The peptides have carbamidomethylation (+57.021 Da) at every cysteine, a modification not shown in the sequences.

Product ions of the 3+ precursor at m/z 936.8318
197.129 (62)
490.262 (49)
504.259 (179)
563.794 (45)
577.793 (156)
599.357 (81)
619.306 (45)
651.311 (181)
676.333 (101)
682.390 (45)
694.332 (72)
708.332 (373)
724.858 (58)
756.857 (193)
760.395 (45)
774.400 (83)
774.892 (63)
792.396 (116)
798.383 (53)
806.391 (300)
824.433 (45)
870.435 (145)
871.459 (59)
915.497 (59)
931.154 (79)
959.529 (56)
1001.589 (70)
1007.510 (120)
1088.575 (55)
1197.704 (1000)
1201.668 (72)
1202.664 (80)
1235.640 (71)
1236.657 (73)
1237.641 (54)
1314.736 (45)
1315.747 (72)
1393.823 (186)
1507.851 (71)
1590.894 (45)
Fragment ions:
- y10, 1197.704
- b12(2+), 708.332
- b14(2+), 806.391
- b13(2+), 756.857
- y12, 1393.823
- b11(2+), 651.311
- b9(2+), 504.259
- b10(2+), 577.793
- b9, 1007.510
- y10(2+), 599.357
- precursor-NH3(3+), 931.154
- y8, 1001.589
- internal PV, 197.129
- precursor-CH4SO(3+), 915.497
- b6, 682.390
Likeliest peptide: RPESVIGMHFM(ox)NPVPVMQLVEIIR (moderate, 65%); else RPESVIGMHFM(ox)NPVPVMQLVELIR (very low, 25%)

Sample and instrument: Organism: Myxococcus xanthus DK 1622. Conditions of this sample: strain: DK1622 derivative. The proteins underwent trypsin digestion. Instrument for these spectra: Q Exactive.